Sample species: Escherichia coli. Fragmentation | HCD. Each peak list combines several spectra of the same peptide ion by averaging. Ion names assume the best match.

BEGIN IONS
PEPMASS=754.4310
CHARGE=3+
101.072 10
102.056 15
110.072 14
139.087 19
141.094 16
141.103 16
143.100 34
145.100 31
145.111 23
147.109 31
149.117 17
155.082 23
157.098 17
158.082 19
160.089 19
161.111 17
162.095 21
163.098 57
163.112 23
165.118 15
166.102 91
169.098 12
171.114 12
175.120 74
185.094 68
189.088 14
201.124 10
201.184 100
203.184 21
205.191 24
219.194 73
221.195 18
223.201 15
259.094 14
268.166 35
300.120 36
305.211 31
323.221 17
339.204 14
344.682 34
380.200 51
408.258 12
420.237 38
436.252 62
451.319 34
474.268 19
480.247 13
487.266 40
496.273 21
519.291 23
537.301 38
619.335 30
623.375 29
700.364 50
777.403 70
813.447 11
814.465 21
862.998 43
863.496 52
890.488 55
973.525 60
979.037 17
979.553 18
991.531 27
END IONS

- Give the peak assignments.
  {"102.056": "E immonium", "175.120": "y1", "268.166": "internal PGL", "305.211": "tag ion", "408.258": "a1", "436.252": "b1", "474.268": "y4", "480.247": "internal PPGLD", "519.291": "b2-H2O", "537.301": "b2", "623.375": "y8++", "700.364": "y6", "813.447": "y7", "814.465": "y12++", "862.998": "y13++", "863.496": "y13++ M+1", "979.553": "b13++"}

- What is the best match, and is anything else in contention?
  [iTRAQ8plex]-MTPPGLDK[iTRAQ8plex]LPEAVER (confidence 99%)

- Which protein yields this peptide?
  UDP-N-acetylmuramoylalanine--D-glutamate ligase (murD, P14900), residues 39 to 53.

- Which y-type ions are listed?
  y1, y4, y6, y7, y8, y12 and y13.